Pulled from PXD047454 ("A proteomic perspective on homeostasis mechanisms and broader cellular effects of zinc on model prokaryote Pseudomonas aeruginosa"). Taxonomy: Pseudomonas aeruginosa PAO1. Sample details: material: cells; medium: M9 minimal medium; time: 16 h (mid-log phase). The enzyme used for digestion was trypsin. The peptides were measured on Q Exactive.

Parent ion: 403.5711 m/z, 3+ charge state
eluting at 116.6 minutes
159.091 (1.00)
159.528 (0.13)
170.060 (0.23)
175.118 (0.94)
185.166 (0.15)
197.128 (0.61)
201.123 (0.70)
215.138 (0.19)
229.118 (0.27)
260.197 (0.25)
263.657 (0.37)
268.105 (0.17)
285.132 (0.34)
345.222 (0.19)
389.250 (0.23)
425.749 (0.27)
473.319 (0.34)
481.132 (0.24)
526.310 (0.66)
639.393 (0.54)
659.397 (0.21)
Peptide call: ELVEVLHTLR, strong
Formula: C54H93N15O16
Theoretical neutral mass: 1207.6925 Da
Precursor mass error: -0.8 ppm
Matched intensity: 36%
Protein: 3'-phosphate/5'-hydroxy nucleic acid ligase (PA4583, Q9HVK1)
Protein's organism: Pseudomonas aeruginosa
Neutral mass: 1207.691 Da
Order taken from the database: E1-V5, T8-L9
Labelled peaks:
y1+: 175.118
a2+: 215.138
y4++: 263.657
y3+: 389.250
y4+: 526.310
y5+: 639.393